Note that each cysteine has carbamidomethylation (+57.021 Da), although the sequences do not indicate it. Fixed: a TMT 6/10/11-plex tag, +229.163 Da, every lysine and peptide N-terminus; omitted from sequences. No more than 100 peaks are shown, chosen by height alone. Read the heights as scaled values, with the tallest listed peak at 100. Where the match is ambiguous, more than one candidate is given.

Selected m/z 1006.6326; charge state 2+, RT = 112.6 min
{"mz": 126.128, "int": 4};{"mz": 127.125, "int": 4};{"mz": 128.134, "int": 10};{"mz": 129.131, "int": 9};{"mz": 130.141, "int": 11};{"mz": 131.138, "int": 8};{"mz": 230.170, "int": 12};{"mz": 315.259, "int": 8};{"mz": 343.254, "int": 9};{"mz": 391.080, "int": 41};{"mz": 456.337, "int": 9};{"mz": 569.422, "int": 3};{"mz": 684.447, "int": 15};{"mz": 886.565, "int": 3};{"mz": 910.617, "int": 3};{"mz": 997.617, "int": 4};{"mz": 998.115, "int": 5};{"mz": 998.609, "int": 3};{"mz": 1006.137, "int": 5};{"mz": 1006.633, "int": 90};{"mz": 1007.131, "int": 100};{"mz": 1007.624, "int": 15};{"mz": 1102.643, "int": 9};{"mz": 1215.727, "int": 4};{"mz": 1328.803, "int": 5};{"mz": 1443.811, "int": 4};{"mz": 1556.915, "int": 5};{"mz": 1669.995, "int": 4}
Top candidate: IILDLISESPIKGR 0.99
Calculated mass: 2011.2447 Da
Precursor mass error: +3.0 ppm
Share of listed intensity explained: 88%
Bond coverage: 7 of 13
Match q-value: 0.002
Protein: Heterogeneous nuclear ribonucleoprotein K (Hnrnpk, P61979)
Protein positions: 208-221
Stretches of unproven order: S7-E8, S9-R14
Peak annotations:
126.128 → reporter ion
127.125 → reporter ion
128.134 → reporter ion
129.131 → reporter ion
130.141 → reporter ion
131.138 → reporter ion
230.170 → whole tag
315.259 → a1
343.254 → b1
456.337 → b2
569.422 → b3
684.447 → b4
886.565 → y6
910.617 → b6
997.617 → p-H2O^2
998.115 → p-H2O^2 iso1
998.609 → p-H2O^2 iso2
1006.633 → p^2
1007.131 → p^2 iso1
1007.624 → p^2 iso2
1102.643 → y8
1215.727 → y9
1328.803 → y10
1443.811 → y11
1556.915 → y12
1669.995 → y13

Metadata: Sample: Mus musculus. The study asks how loss of the tRNA-modifying Elongator subunit Elp3 changes the proteome of mouse bone marrow myeloid progenitors. Three pooled control (Elp3fl/fl) and three Elp3-deficient (Elp3fl/fl vav-iCre) samples were labelled with TMT 6-plex, combined and analysed together. Conditions of this sample: material: bone marrow myeloid progenitor cells (Lineage- Sca1- Kit+); genotypes mixed: control (Elp3 floxed) and Elp3-deficient (Elp3 floxed vav-iCre), 3 each. The protease used was trypsin. Mass spectrometer: Q Exactive.